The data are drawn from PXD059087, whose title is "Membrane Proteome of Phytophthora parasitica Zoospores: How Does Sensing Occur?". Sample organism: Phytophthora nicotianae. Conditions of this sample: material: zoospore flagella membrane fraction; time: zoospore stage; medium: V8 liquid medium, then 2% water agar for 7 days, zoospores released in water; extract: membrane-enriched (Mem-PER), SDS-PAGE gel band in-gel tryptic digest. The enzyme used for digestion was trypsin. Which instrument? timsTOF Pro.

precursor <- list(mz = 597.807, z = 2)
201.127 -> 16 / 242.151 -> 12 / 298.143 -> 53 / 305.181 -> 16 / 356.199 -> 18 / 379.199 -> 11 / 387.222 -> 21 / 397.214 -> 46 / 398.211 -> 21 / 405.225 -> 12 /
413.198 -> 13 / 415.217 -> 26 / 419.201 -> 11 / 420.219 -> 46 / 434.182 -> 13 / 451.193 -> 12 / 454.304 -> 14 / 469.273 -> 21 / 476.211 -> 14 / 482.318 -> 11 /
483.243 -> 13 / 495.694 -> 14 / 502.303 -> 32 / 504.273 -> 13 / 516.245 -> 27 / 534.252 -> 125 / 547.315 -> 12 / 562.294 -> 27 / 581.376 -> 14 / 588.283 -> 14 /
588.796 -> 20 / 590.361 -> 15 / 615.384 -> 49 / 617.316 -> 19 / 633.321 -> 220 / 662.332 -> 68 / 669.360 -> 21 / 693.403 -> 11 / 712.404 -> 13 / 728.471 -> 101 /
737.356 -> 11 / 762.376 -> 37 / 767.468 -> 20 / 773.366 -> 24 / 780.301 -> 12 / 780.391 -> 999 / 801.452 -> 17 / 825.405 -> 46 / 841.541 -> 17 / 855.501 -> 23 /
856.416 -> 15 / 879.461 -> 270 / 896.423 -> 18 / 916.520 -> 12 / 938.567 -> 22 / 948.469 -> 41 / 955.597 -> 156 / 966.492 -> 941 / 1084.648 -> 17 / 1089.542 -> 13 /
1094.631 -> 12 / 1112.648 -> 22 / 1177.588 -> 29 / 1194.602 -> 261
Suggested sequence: DISVFVNDGTK
Chance of being right: 99%
Cleavages seen: 6 of 10
Precursor neutral mass: 1193.599 Da
Stretches of unproven order: D1-I2, N7-D8, G9-K11
Fragment ions: 201.127 = a2 | 298.143 = b3-H2O | 305.181 = y3 | 387.222 = a4 | 397.214 = b4-H2O | 415.217 = b4 | 516.245 = y5-H2O | 534.252 = y5 | 562.294 = b5 | 588.796 = p-H2O^2 | 633.321 = y6 | 762.376 = y7-H2O | 780.391 = y7 | 879.461 = y8 | 948.469 = y9-H2O | 966.492 = y9 | 1194.602 = p